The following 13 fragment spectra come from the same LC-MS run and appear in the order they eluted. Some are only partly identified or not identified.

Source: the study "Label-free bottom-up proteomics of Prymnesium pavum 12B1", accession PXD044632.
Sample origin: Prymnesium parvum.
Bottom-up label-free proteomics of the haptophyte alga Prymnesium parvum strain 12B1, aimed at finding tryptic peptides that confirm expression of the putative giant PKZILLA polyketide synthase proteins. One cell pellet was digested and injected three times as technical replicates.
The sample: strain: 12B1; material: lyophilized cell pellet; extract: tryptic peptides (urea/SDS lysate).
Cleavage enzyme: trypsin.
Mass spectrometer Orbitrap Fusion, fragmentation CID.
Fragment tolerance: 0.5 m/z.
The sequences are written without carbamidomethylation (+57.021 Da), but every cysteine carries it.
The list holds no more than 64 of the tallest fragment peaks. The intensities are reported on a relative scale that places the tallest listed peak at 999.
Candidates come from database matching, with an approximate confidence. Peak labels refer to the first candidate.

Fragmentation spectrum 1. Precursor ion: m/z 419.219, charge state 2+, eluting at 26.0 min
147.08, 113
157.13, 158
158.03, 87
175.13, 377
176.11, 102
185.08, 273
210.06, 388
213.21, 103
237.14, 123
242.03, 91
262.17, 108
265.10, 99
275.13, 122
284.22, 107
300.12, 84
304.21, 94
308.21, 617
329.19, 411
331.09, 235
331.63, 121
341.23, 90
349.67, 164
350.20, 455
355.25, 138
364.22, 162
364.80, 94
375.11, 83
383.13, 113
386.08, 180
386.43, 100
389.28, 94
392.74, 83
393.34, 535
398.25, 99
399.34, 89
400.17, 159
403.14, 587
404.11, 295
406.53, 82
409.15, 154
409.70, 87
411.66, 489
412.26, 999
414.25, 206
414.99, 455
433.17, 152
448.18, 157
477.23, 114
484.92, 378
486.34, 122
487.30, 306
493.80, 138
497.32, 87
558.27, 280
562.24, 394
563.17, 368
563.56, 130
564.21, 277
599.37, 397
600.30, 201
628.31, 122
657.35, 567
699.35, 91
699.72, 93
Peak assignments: -
Putative peptide: none found

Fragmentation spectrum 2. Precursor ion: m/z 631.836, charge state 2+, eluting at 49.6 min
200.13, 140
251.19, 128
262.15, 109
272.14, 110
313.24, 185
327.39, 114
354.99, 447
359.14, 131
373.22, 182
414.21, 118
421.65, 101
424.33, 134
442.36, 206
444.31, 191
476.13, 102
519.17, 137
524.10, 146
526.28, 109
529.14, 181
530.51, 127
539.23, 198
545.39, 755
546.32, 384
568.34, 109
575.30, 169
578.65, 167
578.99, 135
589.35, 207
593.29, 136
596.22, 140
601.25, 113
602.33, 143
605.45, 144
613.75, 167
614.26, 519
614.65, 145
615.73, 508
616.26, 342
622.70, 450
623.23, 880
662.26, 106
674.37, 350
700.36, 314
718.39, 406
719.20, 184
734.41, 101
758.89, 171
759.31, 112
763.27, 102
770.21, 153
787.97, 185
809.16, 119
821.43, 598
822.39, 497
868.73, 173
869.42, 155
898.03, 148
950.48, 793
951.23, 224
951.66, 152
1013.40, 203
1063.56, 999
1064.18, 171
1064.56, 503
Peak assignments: -
Putative peptide: not identified

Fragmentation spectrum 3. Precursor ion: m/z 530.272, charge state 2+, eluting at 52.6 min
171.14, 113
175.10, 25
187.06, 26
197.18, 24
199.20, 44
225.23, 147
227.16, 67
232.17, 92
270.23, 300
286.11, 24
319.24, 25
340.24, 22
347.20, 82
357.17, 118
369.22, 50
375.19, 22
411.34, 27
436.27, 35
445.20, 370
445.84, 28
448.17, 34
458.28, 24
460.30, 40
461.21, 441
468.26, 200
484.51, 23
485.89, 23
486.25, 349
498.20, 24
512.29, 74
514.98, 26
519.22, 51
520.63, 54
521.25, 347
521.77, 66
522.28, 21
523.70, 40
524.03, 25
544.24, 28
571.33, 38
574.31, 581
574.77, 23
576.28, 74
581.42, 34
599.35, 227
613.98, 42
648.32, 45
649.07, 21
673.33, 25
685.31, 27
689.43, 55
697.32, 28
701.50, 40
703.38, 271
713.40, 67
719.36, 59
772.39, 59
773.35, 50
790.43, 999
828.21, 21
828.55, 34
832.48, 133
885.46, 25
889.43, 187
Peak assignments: {"175.10": "y1", "375.19": "y3", "703.38": "y7", "889.43": "y9", "445.20": "y9^2", "171.14": "b2", "286.11": "b3", "357.17": "b4", "685.31": "b8", "772.39": "b9", "885.46": "b10", "270.23": "y2-18", "544.24": "y5-17", "521.25": "precursor-18^2"}
Putative peptide: VADAAADASLR (0.80); else GLGELEGAASR (0.05)
The fragments do not clearly separate these candidates.

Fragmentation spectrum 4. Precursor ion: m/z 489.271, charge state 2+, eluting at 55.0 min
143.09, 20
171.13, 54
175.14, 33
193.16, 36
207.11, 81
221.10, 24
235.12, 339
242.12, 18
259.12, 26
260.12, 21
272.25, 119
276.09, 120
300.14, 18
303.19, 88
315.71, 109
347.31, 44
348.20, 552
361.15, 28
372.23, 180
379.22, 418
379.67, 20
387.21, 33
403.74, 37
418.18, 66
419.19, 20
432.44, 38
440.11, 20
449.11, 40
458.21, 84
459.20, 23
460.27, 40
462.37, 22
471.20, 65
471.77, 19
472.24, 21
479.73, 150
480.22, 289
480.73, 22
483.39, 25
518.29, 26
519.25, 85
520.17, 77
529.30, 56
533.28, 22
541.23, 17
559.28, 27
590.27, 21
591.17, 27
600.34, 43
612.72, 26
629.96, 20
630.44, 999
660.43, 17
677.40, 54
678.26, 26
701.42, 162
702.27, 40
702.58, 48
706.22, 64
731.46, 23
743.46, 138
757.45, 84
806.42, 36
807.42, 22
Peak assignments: {"175.14": "y1", "276.09": "y2", "460.27": "y4", "559.28": "y5", "757.45": "y7", "379.22": "y7^2", "221.10": "b2", "518.29": "b5", "259.12": "y2-17", "372.23": "y3-17", "300.14": "b3-18", "193.16": "a2", "480.22": "precursor-18^2"}
Putative peptide: GYPTVAITR (0.85)
Molecular formula: C44H72N12O13
Bond coverage: 5 of 8
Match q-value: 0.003
Source protein: Divinyl chlorophyllide a 8-vinyl-reductase, chloroplastic (AB1Y20_014194, A0AB34IFG6)

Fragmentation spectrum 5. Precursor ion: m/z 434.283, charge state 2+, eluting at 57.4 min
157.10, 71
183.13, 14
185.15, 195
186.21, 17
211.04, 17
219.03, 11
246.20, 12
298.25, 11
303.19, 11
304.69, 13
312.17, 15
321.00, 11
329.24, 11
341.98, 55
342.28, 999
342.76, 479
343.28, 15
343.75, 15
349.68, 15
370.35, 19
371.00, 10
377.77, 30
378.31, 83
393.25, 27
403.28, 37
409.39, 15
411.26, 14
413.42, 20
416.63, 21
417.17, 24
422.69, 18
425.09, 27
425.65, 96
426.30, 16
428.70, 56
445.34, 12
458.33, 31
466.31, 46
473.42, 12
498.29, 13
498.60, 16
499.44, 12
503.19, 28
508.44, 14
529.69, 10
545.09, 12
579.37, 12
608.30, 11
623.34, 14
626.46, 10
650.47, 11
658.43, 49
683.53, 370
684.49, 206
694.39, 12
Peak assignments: -
Putative peptide: no peptide assigned

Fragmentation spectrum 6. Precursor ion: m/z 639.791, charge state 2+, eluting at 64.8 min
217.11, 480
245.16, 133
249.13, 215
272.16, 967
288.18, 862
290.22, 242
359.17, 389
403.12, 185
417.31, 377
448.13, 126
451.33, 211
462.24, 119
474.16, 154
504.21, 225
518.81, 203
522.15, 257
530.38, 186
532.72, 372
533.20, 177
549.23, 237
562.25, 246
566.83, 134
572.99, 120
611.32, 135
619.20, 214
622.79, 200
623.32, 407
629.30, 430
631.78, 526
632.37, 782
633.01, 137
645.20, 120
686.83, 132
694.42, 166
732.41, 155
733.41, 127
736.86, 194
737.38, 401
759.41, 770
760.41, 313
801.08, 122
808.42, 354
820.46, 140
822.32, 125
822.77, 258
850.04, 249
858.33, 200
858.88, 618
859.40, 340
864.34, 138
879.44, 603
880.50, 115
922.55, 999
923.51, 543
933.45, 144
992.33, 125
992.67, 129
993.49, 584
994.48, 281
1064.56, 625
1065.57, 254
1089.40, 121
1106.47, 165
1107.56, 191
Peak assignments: -
Putative peptide: none found

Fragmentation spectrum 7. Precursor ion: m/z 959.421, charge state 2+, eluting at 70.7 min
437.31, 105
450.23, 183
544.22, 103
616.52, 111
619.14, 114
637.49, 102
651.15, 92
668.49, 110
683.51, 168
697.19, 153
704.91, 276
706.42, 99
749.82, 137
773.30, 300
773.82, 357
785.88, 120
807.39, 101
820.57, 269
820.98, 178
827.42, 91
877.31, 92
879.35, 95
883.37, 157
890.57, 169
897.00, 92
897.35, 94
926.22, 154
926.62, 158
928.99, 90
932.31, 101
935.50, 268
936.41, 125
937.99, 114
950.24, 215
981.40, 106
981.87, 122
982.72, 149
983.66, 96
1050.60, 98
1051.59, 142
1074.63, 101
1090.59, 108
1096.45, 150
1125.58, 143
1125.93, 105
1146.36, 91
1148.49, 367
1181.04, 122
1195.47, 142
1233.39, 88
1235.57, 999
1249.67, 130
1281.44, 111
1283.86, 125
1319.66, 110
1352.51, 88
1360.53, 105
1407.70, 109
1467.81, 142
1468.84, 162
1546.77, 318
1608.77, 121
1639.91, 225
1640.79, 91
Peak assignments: -
Putative peptide: unidentified

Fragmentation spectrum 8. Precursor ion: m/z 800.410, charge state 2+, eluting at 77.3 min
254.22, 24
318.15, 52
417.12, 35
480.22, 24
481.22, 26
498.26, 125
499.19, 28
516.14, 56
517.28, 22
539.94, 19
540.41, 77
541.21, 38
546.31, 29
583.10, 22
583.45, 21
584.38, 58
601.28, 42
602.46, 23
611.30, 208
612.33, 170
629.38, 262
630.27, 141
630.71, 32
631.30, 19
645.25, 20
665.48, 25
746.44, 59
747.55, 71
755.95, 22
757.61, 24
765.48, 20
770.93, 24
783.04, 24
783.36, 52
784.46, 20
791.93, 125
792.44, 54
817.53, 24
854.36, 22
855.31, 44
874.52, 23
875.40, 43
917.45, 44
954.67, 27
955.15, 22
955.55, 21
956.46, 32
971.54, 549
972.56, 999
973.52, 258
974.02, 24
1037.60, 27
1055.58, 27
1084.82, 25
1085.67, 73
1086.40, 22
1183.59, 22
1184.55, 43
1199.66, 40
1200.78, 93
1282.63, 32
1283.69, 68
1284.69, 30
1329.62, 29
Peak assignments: -
Putative peptide: none found

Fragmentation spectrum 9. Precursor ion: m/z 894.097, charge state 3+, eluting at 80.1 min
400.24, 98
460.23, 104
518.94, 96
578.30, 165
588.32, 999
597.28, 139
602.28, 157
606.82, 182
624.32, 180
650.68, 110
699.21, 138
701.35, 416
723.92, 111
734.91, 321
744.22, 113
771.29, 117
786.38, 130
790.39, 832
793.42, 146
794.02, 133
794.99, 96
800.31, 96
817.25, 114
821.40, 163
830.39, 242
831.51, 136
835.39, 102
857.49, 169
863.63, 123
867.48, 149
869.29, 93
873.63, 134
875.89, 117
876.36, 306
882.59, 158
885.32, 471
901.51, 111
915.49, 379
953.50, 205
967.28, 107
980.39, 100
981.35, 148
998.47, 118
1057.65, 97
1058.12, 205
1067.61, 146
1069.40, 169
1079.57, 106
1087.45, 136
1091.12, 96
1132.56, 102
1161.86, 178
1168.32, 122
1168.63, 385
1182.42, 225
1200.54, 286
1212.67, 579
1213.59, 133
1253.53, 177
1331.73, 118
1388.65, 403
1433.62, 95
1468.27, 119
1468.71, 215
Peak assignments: {"786.38": "y7", "915.49": "y8", "1212.67": "y11", "606.82": "y11^2", "723.92": "y13^2", "857.49": "y16^2", "967.28": "b10", "699.21": "b14^2", "1468.71": "b15", "734.91": "b15^2", "1161.86": "b23^2", "1253.53": "b25^2", "1213.59": "y11 iso1"}
Putative peptide: SCSSSSDGKAPGIYAPTVEGQELAIR (0.90)
Molecular formula: C112H182N32O42S
Bond coverage: 8 of 25
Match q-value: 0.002

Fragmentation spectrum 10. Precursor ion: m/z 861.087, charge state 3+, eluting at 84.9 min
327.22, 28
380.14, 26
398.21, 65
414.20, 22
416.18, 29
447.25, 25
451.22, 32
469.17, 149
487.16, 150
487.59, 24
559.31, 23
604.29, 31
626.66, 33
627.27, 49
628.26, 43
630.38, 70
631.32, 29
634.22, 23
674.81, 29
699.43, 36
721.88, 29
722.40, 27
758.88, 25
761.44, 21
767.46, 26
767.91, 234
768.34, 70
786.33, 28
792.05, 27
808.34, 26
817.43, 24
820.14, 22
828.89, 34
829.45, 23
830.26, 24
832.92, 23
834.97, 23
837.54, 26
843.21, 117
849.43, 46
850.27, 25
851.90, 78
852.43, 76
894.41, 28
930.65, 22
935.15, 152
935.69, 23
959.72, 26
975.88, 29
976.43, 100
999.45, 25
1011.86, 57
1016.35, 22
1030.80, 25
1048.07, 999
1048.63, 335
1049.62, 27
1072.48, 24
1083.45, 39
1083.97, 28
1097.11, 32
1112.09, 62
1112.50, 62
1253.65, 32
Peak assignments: {"721.88": "y13^2", "843.21": "y15^2", "935.15": "y17^2", "1048.07": "y19^2", "1112.09": "y21^2", "416.18": "b5", "487.16": "b6", "414.20": "y3-18", "398.21": "b5-18", "469.17": "b6-18"}
Putative peptide: ASEAGAPEPSIEGPTEAEIAELKER (0.90)
Molecular formula: C109H177N29O43
Bond coverage: 6 of 24
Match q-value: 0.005
Source protein: Chromatin-remodeling complex ATPase (AB1Y20_006563, A0AB34IYG2)

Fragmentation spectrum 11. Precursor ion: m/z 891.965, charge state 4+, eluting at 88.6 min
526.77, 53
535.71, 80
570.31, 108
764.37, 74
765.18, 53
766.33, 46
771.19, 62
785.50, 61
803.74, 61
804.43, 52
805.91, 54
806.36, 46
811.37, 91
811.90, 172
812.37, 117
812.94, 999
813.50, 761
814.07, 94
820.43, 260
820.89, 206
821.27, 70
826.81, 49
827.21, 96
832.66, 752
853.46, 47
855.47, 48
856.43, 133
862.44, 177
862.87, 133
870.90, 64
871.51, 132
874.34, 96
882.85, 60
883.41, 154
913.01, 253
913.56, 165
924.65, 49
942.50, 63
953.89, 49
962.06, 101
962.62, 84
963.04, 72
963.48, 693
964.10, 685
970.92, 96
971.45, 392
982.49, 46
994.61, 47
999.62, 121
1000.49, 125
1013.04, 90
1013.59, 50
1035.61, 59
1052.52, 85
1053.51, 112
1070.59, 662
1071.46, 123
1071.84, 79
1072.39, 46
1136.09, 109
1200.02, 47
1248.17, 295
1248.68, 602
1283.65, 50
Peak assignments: -
Putative peptide: unassigned

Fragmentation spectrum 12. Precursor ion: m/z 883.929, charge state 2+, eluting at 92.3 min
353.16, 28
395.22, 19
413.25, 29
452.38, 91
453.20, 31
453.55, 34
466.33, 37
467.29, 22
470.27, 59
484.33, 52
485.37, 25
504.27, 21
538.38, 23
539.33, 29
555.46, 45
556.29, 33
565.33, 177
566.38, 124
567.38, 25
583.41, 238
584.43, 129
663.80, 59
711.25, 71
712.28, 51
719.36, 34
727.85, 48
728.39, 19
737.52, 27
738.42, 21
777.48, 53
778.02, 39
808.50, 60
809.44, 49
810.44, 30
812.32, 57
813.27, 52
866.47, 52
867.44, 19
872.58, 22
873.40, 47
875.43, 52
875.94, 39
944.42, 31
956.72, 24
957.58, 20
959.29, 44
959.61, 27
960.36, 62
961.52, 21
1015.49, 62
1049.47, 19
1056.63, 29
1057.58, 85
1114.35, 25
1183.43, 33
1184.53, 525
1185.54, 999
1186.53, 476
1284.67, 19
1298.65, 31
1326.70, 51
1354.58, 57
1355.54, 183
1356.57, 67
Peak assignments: -
Putative peptide: no confident match

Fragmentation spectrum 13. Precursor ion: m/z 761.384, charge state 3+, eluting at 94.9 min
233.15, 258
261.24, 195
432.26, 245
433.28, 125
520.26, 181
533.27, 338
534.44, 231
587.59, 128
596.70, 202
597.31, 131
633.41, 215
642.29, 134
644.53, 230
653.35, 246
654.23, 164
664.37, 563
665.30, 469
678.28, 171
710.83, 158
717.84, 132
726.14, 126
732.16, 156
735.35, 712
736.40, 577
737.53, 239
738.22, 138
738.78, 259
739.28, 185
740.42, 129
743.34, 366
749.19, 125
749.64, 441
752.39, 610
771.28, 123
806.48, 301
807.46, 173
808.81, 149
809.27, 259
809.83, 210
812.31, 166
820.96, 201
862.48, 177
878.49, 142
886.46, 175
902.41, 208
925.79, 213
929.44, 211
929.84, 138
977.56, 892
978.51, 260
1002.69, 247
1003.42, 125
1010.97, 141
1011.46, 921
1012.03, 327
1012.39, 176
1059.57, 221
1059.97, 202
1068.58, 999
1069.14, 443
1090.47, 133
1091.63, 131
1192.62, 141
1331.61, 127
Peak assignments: -
Putative peptide: no confident match